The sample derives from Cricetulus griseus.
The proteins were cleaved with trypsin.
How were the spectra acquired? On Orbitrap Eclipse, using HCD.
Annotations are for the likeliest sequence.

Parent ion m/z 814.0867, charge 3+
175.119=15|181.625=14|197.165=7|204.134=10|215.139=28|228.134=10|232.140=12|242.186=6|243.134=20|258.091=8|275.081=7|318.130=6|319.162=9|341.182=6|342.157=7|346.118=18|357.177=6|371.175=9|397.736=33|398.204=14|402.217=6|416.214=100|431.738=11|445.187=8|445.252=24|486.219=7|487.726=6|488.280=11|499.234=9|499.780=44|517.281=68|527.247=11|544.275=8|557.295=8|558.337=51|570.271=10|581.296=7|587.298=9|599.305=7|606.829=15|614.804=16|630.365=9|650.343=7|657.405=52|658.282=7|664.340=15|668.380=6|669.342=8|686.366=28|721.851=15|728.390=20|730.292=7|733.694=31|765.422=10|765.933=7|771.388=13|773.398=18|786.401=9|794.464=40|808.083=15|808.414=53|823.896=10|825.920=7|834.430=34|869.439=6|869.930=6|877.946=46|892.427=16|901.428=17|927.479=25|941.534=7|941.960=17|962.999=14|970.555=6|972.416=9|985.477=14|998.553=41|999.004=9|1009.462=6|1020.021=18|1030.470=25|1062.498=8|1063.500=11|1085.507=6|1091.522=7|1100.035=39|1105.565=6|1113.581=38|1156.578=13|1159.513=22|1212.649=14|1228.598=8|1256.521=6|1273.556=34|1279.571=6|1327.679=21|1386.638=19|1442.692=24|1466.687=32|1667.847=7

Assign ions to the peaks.
| m/z | ion |
|---|---|
| 175.119 | y1 |
| 232.140 | y2 |
| 445.252 | y4 |
| 558.337 | y5 |
| 657.405 | y6 |
| 794.464 | y7 |
| 397.736 | y7^2 |
| 941.534 | y8 |
| 998.553 | y9 |
| 499.780 | y9^2 |
| 1212.649 | y11 |
| 606.829 | y11^2 |
| 728.390 | y13^2 |
| 1667.847 | y15 |
| 834.430 | y15^2 |
| 877.946 | y16^2 |
| 927.479 | y17^2 |
| 962.999 | y18^2 |
| 1020.021 | y19^2 |
| 1100.035 | y20^2 |
| 733.694 | y20^3 |
| 1156.578 | y21^2 |
| 771.388 | y21^3 |
| 242.186 | b2 |
| 402.217 | b3 |
| 587.298 | b5 |
| 686.366 | b6 |
| 773.398 | b7 |
| 985.477 | b9 |
| 1113.581 | b10 |
| 557.295 | b10^2 |
| 1228.598 | b11 |
| 614.804 | b11^2 |
| 1327.679 | b12 |
| 664.340 | b12^2 |
| 1442.692 | b13 |
| 721.851 | b13^2 |
| 823.896 | b15^2 |
| 892.427 | b16^2 |
| 941.960 | b17^2 |
| 825.920 | y15-NH3^2 |
| 869.439 | y16-NH3^2 |
| 1091.522 | y20-NH3^2 |
| 499.234 | b4-NH3 |
| 570.271 | b5-NH3 |
| 669.342 | b6-NH3 |
| 808.083 | precursor-H2O^3 |
| 808.414 | precursor-NH3^3 |
| 228.134 | IN internal |
| 275.081 | C(+57.02)N internal |
| 341.182 | PDK internal |
| 342.157 | GFH internal |
| 346.118 | C(+57.02)NA internal |
| 445.187 | C(+57.02)NAV internal |

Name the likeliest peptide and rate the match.
KIC(+57.02)NAVSPDKDVDGFHVINVGR, 99%